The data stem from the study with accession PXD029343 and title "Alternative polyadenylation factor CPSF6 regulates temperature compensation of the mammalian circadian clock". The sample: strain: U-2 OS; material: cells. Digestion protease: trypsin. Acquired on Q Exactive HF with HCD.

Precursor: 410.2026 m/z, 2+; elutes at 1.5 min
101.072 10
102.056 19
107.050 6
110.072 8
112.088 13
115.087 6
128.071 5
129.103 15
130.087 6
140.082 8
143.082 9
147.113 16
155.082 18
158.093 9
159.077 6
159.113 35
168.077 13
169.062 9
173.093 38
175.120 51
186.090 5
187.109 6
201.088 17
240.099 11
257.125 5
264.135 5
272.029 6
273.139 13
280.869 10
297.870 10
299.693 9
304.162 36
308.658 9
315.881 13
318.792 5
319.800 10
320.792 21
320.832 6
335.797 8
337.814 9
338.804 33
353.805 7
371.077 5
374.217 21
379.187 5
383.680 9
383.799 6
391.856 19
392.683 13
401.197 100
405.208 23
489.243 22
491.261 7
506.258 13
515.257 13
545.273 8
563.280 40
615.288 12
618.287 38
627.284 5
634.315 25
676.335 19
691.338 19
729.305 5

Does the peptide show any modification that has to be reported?
None to report.

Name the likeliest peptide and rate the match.
QGAGTTER (99%)

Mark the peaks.
ion	m/z
a1	101.07
immonium E	102.06
immonium R-NH3	112.09
a2	158.09
internal-GT	159.08
b2-H2O	168.08
b2-NH3	169.06
y1	175.12
b2	186.09
b3-NH3	240.10
b3	257.13
y5-H2O^2	273.14
y2	304.16
y6-H2O^2	308.66
parent-H2O^2	401.20
y3	405.21
y4	506.26
y5-H2O	545.27
y5	563.28
y6	634.32
y7	691.34

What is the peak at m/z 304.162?
m/z 304.162 corresponds to y2, i.e. the last 2 residues (ER), charge 1+.

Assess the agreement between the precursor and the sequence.
The calculated value is m/z 410.2014, and the resulting error is +2.9 ppm.